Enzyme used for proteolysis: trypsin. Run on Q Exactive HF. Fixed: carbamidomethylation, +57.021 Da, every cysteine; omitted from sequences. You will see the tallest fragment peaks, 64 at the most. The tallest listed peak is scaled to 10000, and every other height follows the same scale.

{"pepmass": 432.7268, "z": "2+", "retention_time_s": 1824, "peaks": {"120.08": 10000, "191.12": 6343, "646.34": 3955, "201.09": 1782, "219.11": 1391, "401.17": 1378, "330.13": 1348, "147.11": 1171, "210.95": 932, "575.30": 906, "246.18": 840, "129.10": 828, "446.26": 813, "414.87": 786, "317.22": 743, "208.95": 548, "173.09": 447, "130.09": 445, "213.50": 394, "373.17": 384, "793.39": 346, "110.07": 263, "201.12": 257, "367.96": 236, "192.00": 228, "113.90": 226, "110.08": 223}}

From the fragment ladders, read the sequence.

The uncharged mass of the precursor at m/z 432.7268 (2+) is 863.439 Da.

y ladder as read from the C-terminus, with water plus a proton (19.018) as the base:
y1 147.11: +128.09 = K
y2 246.18: +99.07 = V
y3 317.22: +71.04 = A
y4 446.26: +129.04 = E
y5 575.30: +129.04 = E
y6 646.34: +71.04 = A
Subtract the last y ion from the whole peptide (MH+): 218.11 = a gap consistent with A + F

Result: <gap 218.11>AEEAVK, incomplete where a mass is shown.

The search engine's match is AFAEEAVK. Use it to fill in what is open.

AF weighs 218.106, for the gap of 218.11.
The peptide's calculated mass is 863.439 Da.

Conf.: very strong
Fragment ions:
147.11: y1 +K
246.18: y2 +V
317.22: y3 +A
446.26: y4 +E
575.30: y5 +E
646.34: y6 +A
219.11: b2 +AF
129.10: y1-H2O
130.09: y1-NH3
191.12: a2
201.09: AE internal
330.13: AEE internal
401.17: AEEA internal
120.08: imm(F)